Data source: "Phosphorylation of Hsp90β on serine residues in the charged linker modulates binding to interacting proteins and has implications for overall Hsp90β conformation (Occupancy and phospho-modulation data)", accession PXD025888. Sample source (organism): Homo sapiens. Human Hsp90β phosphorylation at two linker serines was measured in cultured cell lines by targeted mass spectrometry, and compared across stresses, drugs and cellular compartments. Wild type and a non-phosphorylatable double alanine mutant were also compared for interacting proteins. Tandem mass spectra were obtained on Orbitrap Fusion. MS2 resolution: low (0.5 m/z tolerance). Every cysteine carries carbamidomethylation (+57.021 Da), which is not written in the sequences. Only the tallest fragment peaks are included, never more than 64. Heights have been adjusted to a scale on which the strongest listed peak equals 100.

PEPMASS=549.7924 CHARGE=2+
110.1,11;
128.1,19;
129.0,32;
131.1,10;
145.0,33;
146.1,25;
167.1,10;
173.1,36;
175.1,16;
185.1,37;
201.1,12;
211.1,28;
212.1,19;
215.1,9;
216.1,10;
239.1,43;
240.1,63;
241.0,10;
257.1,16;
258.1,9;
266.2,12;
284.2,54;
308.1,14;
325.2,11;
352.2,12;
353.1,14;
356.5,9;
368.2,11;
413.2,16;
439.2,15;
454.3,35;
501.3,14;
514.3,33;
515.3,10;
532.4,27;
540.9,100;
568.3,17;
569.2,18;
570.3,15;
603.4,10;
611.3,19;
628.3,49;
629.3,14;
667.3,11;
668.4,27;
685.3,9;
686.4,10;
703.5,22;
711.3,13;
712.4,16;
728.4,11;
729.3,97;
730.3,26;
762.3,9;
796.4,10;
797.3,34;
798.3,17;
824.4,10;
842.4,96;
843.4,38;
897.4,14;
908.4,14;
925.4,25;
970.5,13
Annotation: y(1) (185.1); y(2) (284.2); y(3) (413.2); y(4) (514.3); y(5) (628.3); y(6) (729.3); y(7) (842.4); y(8) (970.5); b(2) (257.1); b(6) (686.4); y(1)-18 (167.1); y(2)-18 (266.2); y(5)-17 (611.3); y(6)-17 (712.4); y(7)-18 (824.4); b(2)-18 (239.1); b(2)-17 (240.1); b(3)-18 (352.2); b(3)-17 (353.1); b(5)-17 (568.3); b(6)-18 (668.4); b(7)-18 (797.3); b(8)-17 (897.4); p-18(2+) (540.9); y(4) 13C (515.3); y(5) 13C (629.3); y(6) 13C (730.3); b(7)-18 13C (798.3); y(7) 13C (843.4)
Shortlist:
- QQLTNTEVR[Label:13C(6)15N(4)] | high, 99%
Formula: C38[13C]6H77N11[15N]4O17; Calculated mass: 1097.5705 Da; Error: -0.2 ppm; Protein: Dynamin-like GTPase OPA1, mitochondrial (OPA1, O60313); Position in protein: 896-904; Neutral mass: 1097.570 Da; Stretches of unproven order: none